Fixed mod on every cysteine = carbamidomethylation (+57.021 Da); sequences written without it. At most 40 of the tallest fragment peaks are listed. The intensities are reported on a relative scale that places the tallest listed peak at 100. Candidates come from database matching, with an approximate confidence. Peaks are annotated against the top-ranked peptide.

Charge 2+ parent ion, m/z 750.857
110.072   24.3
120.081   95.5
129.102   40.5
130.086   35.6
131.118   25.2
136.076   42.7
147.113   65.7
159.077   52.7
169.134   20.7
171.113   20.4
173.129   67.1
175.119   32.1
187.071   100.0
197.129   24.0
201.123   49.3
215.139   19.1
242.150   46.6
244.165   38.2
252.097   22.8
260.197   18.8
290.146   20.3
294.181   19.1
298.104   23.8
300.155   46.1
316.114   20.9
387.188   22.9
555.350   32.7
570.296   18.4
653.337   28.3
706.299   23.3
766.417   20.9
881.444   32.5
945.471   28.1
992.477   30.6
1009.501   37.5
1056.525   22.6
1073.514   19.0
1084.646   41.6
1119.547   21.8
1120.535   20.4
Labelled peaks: 147.113 -> y1 +K, 260.197 -> y2 +I, 570.296 -> y4 +M(ox)Y, 187.071 -> b2 +DA, 300.155 -> b3 +L, 129.102 -> y1-H2O, 130.086 -> y1-NH3, 653.337 -> y5-CH4SO, 766.417 -> y6-CH4SO, 881.444 -> y7-CH4SO, 1009.501 -> y8-CH4SO, 159.077 -> a2, 136.076 -> imm Y
ID: DALQQDIM(ox)M(ox)YIK
Posterior probability: 99%
Not ruled out: none found
PTMs: oxidation on M8 and oxidation on M9
Calculated mass: 1499.7000 Da
Cleavages seen: 5 of 11
Measured neutral mass: 1499.699 Da

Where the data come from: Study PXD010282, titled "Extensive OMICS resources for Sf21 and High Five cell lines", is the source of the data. The study covers Spodoptera frugiperda and Trichoplusia ni. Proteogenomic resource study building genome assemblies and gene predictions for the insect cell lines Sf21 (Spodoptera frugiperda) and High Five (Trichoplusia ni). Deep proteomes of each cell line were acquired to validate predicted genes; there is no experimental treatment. Conditions of this sample: strain: Sf21; material: cells; extract: tryptic peptides, high pH reversed-phase prefractionated; method: MaxQuant Andromeda peak list, HCD FTMS. The proteins underwent trypsin digestion. Fragment m/z values are singly charged equivalents where a charge could be assigned, and as recorded otherwise.